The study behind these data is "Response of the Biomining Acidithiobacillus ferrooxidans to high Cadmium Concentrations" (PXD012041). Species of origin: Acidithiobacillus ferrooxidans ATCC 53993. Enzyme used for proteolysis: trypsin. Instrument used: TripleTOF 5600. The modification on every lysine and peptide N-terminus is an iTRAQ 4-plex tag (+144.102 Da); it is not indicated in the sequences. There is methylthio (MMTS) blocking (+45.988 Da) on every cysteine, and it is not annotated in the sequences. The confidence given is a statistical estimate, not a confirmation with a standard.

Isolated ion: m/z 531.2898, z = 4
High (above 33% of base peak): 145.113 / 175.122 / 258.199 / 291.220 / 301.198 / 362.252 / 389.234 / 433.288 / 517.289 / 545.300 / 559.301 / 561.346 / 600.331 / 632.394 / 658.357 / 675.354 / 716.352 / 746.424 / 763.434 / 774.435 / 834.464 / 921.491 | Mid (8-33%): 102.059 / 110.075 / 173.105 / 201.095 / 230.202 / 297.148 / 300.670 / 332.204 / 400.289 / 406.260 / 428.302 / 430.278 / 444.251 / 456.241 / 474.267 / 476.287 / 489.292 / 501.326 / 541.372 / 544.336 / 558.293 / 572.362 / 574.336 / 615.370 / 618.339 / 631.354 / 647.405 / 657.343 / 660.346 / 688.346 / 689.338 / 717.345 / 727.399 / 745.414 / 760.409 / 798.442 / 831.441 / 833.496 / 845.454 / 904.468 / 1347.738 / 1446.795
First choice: LMQTGVAENLSAMAGGKR
ID confidence: 99%
Modifications: only the fixed ones | Intensity explained: 37% | Cleavages seen: 11 of 17 | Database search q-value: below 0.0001 | Observed mass: 2121.130 Da
Peak identities: 175.122 is y1, 230.202 is a1, 389.234 is b2, 489.292 is a3, 517.289 is b3, 544.336 is y4-17, 600.331 is b4-18, 615.370 is y5-17, 618.339 is b4, 632.394 is y5, 657.343 is b5-18, 675.354 is b5, 746.424 is y6-17, 763.434 is y6, 774.435 is b6, 834.464 is y7, 845.454 is b7, 904.468 is y8-17, 921.491 is y8
Further peaks fit a co-eluting peptide: VTEAISAVENAAK [z=3] - 362.252 is y2, 433.288 is y3, 474.267 is b3, 545.300 is b4, 745.414 is b6